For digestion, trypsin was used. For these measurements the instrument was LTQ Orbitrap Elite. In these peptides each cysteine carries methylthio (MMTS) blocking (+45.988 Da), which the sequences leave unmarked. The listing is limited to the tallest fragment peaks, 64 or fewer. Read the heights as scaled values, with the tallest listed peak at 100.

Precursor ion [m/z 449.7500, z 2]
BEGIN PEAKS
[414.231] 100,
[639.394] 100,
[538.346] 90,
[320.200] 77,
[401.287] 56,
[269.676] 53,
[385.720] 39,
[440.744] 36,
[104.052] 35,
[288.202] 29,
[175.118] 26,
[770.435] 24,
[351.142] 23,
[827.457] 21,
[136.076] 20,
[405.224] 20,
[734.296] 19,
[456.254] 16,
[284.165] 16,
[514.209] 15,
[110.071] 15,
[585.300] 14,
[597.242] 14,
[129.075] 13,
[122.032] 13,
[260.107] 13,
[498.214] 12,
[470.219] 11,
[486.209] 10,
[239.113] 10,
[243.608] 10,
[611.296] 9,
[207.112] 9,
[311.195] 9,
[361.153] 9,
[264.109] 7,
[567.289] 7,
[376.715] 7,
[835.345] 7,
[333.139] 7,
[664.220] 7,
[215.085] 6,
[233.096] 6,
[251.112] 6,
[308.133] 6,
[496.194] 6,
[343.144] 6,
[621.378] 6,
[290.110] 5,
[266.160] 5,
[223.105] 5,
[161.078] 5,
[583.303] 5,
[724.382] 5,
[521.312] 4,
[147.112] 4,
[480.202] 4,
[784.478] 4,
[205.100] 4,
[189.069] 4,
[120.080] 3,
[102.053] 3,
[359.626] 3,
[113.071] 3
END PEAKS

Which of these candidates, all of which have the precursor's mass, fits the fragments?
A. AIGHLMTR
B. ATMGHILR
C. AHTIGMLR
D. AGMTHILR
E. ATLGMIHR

The answer is D. How many b and y ions match? 4 for A, 11 for B, 6 for C, 16 for D and 4 for E.

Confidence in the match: 99%
Matched peaks: 104.052 [imm M]; 110.071 [imm H]; 175.118 [y1]; 189.069 [internal-GM]; 205.100 [internal-MT-CO]; 215.085 [internal-MT-H2O]; 233.096 [internal-MT]; 239.113 [internal-TH]; 260.107 [b3]; 269.676 [y4++]; 288.202 [y2]; 311.195 [y5-H2O++]; 320.200 [y5++]; 343.144 [b4-H2O]; 361.153 [b4]; 376.715 [y6-H2O++]; 385.720 [y6++]; 401.287 [y3]; 405.224 [y7-H2O++]; 414.231 [y7++]; 440.744 [precursor-H2O++]; 470.219 [a5]; 480.202 [b5-H2O]; 498.214 [b5]; 538.346 [y4]; 583.303 [a6]; 611.296 [b6]; 621.378 [y5-H2O]; 639.394 [y5]; 724.382 [b7]; 770.435 [y6]; 827.457 [y7]